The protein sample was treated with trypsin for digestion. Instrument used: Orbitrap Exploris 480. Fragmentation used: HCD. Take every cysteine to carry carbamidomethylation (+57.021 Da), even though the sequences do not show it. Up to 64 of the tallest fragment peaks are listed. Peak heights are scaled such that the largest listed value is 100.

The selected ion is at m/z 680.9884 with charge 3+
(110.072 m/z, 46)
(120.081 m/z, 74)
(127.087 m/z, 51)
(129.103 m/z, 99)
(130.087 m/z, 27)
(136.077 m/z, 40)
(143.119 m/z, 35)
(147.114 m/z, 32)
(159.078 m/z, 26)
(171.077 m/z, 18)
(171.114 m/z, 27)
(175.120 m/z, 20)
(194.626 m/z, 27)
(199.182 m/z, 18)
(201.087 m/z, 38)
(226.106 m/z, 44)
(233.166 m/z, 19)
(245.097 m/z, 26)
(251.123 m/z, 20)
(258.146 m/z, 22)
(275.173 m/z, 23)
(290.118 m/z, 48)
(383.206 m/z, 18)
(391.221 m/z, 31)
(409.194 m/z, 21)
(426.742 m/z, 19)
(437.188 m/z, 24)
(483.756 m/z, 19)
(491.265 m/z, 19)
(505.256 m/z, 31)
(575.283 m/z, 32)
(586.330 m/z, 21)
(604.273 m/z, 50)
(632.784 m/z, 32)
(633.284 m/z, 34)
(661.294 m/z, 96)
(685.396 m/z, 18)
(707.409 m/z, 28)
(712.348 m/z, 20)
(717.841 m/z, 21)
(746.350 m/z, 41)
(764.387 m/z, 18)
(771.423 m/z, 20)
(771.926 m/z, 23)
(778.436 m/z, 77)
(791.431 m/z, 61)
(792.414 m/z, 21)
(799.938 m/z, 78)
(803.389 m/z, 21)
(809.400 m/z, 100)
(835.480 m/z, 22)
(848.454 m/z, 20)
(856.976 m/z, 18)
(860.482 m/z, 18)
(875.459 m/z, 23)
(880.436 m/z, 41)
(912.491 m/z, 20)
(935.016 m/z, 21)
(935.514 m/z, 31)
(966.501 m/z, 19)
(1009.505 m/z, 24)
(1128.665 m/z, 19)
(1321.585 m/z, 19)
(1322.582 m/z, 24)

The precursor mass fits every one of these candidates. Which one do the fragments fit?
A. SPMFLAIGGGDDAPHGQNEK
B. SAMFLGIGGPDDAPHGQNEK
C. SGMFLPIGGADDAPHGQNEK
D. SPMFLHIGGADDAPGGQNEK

B, sequence SAMFLGIGGPDDAPHGQNEK.

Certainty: very strong, 99%
Matched peaks:
110.072,imm(H)
120.081,imm(F)
129.103,y1-H2O+
130.087,y1-NH3+
147.114,y1+
159.078,b2+
251.123,y4-NH3++
258.146,y2-H2O+
290.118,b3+
409.194,a4+
437.188,b4+
575.283,y5+
604.273,y11++
632.784,y12++
633.284,y12++ isotope
661.294,y13++
712.348,y6+
717.841,y14++
746.350,y15++
809.400,y7+
880.436,y8+
1321.585,y13+
1322.582,y13+ isotope